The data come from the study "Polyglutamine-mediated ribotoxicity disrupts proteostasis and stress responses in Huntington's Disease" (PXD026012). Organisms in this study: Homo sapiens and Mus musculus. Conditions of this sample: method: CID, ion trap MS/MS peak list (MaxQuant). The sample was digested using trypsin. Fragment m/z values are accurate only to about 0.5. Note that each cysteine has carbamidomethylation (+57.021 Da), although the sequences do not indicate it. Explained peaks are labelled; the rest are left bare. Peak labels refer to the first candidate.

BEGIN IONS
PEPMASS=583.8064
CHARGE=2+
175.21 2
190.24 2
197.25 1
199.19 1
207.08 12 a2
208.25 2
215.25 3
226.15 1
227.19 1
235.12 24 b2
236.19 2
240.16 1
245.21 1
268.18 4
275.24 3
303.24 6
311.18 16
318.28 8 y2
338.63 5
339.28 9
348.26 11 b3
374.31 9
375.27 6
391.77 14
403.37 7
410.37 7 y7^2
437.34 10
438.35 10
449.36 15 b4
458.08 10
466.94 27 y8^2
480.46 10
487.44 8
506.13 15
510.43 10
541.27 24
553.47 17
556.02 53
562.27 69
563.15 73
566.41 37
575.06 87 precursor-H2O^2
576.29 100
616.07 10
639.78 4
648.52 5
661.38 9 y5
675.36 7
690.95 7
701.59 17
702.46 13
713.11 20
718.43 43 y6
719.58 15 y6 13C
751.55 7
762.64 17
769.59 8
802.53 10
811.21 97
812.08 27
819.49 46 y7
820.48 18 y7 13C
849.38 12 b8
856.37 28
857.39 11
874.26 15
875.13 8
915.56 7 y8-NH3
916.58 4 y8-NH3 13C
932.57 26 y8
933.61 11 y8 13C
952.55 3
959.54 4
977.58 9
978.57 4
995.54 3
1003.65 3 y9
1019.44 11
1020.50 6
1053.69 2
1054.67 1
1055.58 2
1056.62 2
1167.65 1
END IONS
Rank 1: YALTGDEVK(carb)K
Match probability: 60%
Alternatives: YALTGDEVKK(carb), 20%